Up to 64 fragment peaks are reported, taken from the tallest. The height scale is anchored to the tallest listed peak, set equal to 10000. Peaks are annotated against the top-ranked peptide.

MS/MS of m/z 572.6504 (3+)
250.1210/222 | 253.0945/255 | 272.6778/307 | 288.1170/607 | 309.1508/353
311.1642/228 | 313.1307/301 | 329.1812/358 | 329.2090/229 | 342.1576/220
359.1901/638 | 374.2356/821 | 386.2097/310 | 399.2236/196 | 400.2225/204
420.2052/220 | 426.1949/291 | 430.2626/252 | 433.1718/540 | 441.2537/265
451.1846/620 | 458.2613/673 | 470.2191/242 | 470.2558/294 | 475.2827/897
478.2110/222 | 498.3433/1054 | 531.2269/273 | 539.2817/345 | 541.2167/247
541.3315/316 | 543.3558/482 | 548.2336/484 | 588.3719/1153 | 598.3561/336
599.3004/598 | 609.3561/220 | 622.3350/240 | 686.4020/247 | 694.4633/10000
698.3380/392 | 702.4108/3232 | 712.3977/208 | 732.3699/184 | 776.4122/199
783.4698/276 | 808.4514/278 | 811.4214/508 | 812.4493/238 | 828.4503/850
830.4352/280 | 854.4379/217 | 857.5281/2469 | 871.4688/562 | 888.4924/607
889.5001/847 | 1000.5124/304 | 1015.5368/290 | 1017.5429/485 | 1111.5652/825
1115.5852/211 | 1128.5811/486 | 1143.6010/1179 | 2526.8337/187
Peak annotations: 374.2356 -> y3 +NIK, 475.2827 -> y4 +T, 588.3719 -> y5 +L, 702.4108 -> y6 +N, 888.4924 -> y7 +W, 1017.5429 -> y8 +E, 359.1901 -> b3 +TKE, 458.2613 -> b4 +V, 828.4503 -> b7 +IQE, 1128.5811 -> b9 +WN, 871.4688 -> y7-NH3, 1000.5124 -> y8-NH3, 811.4214 -> b7-NH3, 776.4122 -> b13-H2O++, 430.2626 -> a4, 329.1812 -> internal NLT
Peptide matches:
#1 TKEVIQEWNLTNIK (near certain)
PTMs: none
Molecular formula: C77H126N20O24
Backbone bonds with an ion: 8 of 13
Organism: Homo sapiens
Residues whose order the peaks leave open: T1-E3, I5-Q6, N12-K14

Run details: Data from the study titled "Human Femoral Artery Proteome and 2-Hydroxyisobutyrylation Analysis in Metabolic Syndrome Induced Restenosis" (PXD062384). The biological material was derived from Homo sapiens. Enzymatic digestion was performed using trypsin. MS instrument: timsTOF Pro. Fragments with a clear isotope pattern were recalculated as singly charged ions.